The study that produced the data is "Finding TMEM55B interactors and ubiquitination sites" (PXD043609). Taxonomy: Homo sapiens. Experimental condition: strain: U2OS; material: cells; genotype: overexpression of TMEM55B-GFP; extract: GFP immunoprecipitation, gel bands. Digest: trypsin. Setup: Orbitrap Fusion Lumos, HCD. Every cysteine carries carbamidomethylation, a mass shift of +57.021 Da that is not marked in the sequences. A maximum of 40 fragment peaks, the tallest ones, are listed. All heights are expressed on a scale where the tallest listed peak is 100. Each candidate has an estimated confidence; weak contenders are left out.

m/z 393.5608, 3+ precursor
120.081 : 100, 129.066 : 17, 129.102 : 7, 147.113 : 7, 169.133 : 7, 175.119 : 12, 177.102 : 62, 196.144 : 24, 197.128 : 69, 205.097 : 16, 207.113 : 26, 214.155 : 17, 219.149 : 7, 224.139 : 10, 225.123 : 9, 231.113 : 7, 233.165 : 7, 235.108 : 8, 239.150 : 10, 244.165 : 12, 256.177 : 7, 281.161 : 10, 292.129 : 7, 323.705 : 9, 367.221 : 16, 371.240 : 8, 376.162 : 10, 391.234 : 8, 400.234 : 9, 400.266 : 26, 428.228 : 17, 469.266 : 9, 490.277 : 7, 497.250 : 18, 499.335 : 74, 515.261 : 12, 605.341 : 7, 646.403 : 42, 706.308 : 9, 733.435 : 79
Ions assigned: imm. F 120.081; y1-H2O 129.102; y1 147.113; int GF-CO 177.102; int GF 205.097; int FS-CO 207.113; a2 214.155; b2-H2O 224.139; b2-NH3 225.123; int FS 235.108; y2 244.165; int VR 256.177; b3-H2O 281.161; int GFS 292.129; y5²⁺ 323.705; y6²⁺ 367.221; y3 400.266; b4-H2O 428.228; y8²⁺ 469.266; int SFVR 490.277; y4 499.335; b5-H2O 515.261; y5 646.403; y6 733.435
ID: QIGFSFVRPK, firm
Mods: none
Molecular formula: C56H87N15O13
Theoretical neutral mass: 1177.6608 Da
Precursor error: -0.2 ppm
Matched intensity: 72%
Protein match: Pleckstrin homology domain-containing family M member 1 (PLEKHM1, Q9Y4G2)
Residues the ladder does not order: Q1-I2, G3-F4